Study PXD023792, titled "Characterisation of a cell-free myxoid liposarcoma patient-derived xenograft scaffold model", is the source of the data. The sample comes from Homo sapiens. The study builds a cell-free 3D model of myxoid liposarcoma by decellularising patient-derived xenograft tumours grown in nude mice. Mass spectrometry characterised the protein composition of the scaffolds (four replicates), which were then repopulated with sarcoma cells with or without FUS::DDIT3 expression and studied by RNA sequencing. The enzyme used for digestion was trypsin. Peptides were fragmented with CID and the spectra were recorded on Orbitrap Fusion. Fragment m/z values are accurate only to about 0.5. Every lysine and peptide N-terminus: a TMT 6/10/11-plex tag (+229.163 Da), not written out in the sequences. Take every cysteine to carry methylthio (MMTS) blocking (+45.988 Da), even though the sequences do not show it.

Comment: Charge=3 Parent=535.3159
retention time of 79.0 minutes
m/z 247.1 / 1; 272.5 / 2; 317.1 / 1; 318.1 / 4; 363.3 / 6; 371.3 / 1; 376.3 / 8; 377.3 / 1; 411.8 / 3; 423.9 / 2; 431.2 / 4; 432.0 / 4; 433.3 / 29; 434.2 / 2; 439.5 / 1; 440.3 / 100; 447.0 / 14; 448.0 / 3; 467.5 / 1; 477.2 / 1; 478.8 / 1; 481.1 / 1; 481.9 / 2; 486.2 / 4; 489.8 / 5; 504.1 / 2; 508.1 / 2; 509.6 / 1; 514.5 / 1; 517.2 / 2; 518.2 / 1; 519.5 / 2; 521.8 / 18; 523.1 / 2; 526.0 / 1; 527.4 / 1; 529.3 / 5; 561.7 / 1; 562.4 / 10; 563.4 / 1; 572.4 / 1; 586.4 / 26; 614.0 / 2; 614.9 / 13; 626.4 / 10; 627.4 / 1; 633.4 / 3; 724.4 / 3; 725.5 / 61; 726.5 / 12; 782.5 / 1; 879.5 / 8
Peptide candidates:
* ALIVVPCAEGK: 99%
Modifications: only the fixed ones; Calculated monoisotopic mass: 1602.9243 Da; Error: +1.0 ppm; Explained intensity: 82%; Cleavages seen: 7 of 10; From protein: Isoform 2 of Splicing regulatory glutamine/lysine-rich protein 1 (SREK1, Q8WXA9-2); Protein positions: 90-100; Measured neutral mass: 1602.926 Da; Residues whose order the peaks leave open: A1-V4
Fragment assignments: b5++ at 363.3, y1 at 376.3, y1 M+1 at 377.3, b6++ at 411.8, y6-H2O++ at 431.2, y2 at 433.3, y2 M+1 at 434.2, y6++ at 440.3, y7++ at 489.8, b8++ at 521.8, y3 at 562.4, y3 M+1 at 563.4, b9++ at 586.4, b10++ at 614.9, b4 at 626.4, b4 M+1 at 627.4, y4 at 633.4, b5 at 725.5, b5 M+1 at 726.5, y6 at 879.5